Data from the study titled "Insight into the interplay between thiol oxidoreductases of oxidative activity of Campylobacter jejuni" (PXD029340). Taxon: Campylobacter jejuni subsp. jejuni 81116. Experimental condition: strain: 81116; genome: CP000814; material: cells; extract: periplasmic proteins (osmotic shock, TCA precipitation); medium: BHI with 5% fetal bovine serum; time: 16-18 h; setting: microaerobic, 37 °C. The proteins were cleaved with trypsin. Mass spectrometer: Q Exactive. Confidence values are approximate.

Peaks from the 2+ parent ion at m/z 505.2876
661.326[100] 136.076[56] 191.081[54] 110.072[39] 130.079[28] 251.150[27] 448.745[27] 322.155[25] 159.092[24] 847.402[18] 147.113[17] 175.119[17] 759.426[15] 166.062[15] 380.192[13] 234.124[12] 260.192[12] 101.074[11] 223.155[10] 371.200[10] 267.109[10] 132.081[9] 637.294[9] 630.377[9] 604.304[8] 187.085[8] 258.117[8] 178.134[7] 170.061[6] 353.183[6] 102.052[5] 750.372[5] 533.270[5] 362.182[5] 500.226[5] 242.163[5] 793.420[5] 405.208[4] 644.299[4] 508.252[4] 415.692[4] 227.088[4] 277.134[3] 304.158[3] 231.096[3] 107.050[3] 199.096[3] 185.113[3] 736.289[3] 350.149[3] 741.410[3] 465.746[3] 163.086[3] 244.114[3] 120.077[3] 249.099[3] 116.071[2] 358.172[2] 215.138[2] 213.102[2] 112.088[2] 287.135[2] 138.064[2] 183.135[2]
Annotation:
y(1) 147.11
y(5) 630.38
y(6) 759.43
y(7)++ 448.75
b(2) 251.15
b(3) 380.19
b(6) 750.37
y(6)-H2O 741.41
b(3)-H2O 362.18
b(5)-NH3 604.30
a(2) 223.16
int. HEIQ 508.25
immonium H 110.07
Top candidate: LHEIQELK (0.99)
Mods: none | Formula: C45H76N12O14 | Mass error: +0.2 ppm | Share of listed intensity explained: 25% | Cleavages seen: 5 of 7 | Protein: Trigger factor (tig, A8FJZ4) | Position in protein: 241-248 | Species: Campylobacter jejuni | Observed mass: 1008.561 Da | Order not fixed by the main ion series: I4-E6
Probably mixed in: YWGAQTER [z=2] - y(1) 175.12, y(2) 304.16, b(2) 350.15, y(3) 405.21, y(4) 533.27, y(6) 661.33, y(7) 847.40